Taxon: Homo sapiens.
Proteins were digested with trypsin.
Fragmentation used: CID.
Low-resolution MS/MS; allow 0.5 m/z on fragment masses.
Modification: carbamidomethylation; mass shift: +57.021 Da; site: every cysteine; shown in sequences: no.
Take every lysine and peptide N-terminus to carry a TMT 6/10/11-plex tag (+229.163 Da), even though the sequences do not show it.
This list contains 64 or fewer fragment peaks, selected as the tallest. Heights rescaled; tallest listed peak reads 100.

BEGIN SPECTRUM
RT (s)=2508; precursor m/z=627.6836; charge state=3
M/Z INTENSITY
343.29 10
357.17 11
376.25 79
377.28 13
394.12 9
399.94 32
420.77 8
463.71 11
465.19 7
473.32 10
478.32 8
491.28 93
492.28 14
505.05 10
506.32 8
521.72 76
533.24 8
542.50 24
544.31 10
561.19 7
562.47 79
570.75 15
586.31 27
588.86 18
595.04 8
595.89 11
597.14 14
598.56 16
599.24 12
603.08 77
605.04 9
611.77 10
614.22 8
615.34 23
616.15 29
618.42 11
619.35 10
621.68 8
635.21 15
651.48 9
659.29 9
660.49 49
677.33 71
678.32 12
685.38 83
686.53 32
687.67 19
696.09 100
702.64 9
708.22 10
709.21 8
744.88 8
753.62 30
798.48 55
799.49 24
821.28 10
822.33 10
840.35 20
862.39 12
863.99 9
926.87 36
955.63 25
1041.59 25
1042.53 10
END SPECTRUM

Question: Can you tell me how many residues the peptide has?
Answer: Residues: 13.

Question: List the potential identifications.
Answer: SVGLVIQDYDADK - firm

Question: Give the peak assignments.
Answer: 376.25 y1, 377.28 y1 13C, 399.94 b6^2+, 420.77 y5^2+, 463.71 b7^2+, 473.32 b3 or y2-18, 478.32 y6^2+, 491.28 y2, 492.28 y2 13C, 521.72 b8^2+, 533.24 y7-18^2+, 542.50 y7^2+, 544.31 y3-18, 562.47 y3, 586.31 b4, 599.24 y8^2+, 603.08 b9^2+, 621.68 p-18^3+, 651.48 b10-18^2+, 659.29 y4-18, 660.49 b10^2+, 677.33 y4, 678.32 y4 13C, 685.38 b5, 686.53 b5 13C, 696.09 b11^2+, 753.62 b12^2+, 798.48 b6, 799.49 b6 13C, 840.35 y5, 1041.59 b8, 1042.53 b8 13C

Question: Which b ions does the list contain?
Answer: b4, b5, b6, b7, b8, b9, b10, b11 and b12.

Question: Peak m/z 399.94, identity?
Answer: Identity of m/z 399.94: b6^2+ - the first 6 residues (SVGLVI), charge 2+.

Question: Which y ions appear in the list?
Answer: y1, y2, y3, y4, y5, y6, y7 and y8.

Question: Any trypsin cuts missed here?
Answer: Missed cleavages: none.